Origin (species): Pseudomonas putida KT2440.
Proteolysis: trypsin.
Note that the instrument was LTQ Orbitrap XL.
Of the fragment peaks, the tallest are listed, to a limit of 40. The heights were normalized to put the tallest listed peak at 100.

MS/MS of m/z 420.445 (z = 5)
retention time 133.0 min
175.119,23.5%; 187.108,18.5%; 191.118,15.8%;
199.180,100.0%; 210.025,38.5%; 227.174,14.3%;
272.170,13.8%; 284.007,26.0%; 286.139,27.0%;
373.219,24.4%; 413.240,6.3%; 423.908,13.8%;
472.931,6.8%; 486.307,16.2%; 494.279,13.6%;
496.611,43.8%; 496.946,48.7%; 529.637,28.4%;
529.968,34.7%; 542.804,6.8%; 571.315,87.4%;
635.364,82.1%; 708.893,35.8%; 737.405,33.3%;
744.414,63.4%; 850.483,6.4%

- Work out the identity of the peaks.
  175.12 [y1], 272.17 [y2], 373.22 [y3], 486.31 [y4], 737.41 [y6], 850.48 [y7], 494.28 [y8^2], 542.80 [y9^2], 571.32 [y10^2], 635.36 [y11^2], 423.91 [y11^3], 708.89 [y12^2], 472.93 [y12^3], 744.41 [y13^2], 496.61 [y13^3], 529.64 [y14^3], 227.17 [b2], 413.24 [b4], 199.18 [a2], 286.14 [int ADV], 496.95 [y13^3+i], 529.97 [y14^3+i]

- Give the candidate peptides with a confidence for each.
  LIADVVAFKGPHINHLTPR, near certain

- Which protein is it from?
  2-oxoadipate dioxygenase/decarboxylase (hglS, Q88CC1), residues 212 to 230.

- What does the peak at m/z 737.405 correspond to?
  Ion y6 is the peak at m/z 737.405: the last 6 residues (NHLTPR), charge 1+.

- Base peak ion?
  Ion: a2. m/z: 199.180. Corresponds to the first 2 residues (LI), charge 1+, minus CO.